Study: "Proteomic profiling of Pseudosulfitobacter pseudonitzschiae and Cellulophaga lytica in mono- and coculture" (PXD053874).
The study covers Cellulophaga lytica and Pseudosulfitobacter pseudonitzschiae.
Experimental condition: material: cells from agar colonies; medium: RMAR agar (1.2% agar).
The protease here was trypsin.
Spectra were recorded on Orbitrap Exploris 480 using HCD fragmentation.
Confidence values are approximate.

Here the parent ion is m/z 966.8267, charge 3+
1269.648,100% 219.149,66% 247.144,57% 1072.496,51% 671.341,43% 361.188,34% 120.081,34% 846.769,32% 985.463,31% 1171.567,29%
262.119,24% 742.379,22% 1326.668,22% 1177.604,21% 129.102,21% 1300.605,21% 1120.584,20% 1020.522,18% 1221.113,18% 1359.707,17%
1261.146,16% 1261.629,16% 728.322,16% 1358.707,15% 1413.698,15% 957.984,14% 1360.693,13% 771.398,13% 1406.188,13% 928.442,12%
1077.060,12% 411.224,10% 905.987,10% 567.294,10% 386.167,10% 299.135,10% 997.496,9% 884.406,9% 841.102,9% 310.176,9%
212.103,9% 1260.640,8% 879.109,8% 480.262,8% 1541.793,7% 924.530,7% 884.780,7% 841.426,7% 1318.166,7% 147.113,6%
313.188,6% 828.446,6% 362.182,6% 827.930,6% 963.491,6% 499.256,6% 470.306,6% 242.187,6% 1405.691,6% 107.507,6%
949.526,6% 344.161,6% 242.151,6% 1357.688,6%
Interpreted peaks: 120.081 -> imm F; 129.102 -> y1-18; 147.113 -> y1; 212.103 -> int. NP; 219.149 -> a2; 242.187 -> int. IK; 247.144 -> b2; 262.119 -> int. FN; 299.135 -> int. NPS; 310.176 -> y2; 344.161 -> b3-17; 361.188 -> b3; 386.167 -> int. PSNS; 411.224 -> y3; 499.256 -> int. PSNSI; 671.341 -> y5; 742.379 -> y6; 771.398 -> y14(2+); 827.930 -> y15(2+); 841.426 -> b8-18; 846.769 -> y24(3+); 884.780 -> y25(3+); 905.987 -> y17(2+); 928.442 -> y8; 963.491 -> y18(2+); 985.463 -> y9; 1020.522 -> y19(2+); 1072.496 -> y10; 1077.060 -> y20(2+); 1120.584 -> y21(2+); 1171.567 -> y11; 1177.604 -> y22(2+); 1221.113 -> y23(2+); 1260.640 -> y24-18(2+); 1261.146 -> y24-18(2+) iso1; 1269.648 -> y24(2+); 1300.605 -> y12; 1318.166 -> y25-17(2+); 1326.668 -> y25(2+); 1357.688 -> b13; 1413.698 -> y13; 1541.793 -> y14
Suggested sequence: VFNPSNSINDGVIKLEVSGGEAPYTYK (0.99)
PTMs: none
Error: +4.7 ppm
Bond coverage: 22 of 26
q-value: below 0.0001
Protein: Amino acid carrier protein (Celly_0537, F0RA43)
Organism: Cellulophaga lytica
Measured neutral mass: 2897.458 Da